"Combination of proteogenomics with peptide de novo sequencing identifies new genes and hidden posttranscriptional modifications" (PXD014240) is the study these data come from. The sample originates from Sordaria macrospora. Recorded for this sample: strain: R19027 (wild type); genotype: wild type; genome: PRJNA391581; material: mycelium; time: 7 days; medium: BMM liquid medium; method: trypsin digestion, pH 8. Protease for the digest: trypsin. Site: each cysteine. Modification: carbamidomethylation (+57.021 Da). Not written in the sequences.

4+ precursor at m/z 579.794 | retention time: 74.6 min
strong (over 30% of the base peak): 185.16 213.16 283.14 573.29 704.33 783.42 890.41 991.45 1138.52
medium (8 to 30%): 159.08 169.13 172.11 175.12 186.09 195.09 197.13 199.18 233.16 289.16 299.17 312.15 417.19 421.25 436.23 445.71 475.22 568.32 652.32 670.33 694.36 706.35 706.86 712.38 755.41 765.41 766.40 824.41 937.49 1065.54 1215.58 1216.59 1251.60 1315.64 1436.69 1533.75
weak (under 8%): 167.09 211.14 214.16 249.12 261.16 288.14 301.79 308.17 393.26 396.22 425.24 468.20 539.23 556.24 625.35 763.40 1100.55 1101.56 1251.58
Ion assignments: GH-CO internal = 167.09 | y(1) = 175.12 | GQ internal = 186.09 | GH internal = 195.09 | a(2) = 199.18 | IF-CO internal = 233.16 | FT internal = 249.12 | IF internal = 261.16 | PGQ internal = 283.14 | TW internal = 288.14 | y(2) = 289.16 | GQI internal = 299.17 | LGH internal = 308.17 | a(4) = 393.26 | PGQI internal = 396.22 | b(4) = 421.25 | y(3) = 436.23 | y(6)(2+) = 445.71 | b(5) = 568.32 | y(4) = 573.29 | b(6) = 625.35 | b(7)-H2O = 694.36 | y(5) = 704.33 | b(7) = 712.38 | b(8)-H2O = 765.41 | b(8) = 783.42 | y(6) = 890.41 | b(10) = 937.49 | y(7) = 991.45 | b(11) = 1065.54 | y(8) = 1138.52 | y(9) = 1251.60 | y(11) = 1436.69 | y(12) = 1533.75
Ranking:
  LLGHFGSAPGQIFTWMHFNR 99%
Modified residues: none
Theoretical neutral mass: 2315.1422 Da
Share of listed intensity explained: 68%
Bonds covered: 16 of 19
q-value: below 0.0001
From protein: Phosphoketolase (SMACR_06396, A0A8S8ZI62)
Location: 71-90
Protein's organism: Sordaria macrospora
Measured neutral mass: 2315.147 Da
Stretches of unproven order: L1-H4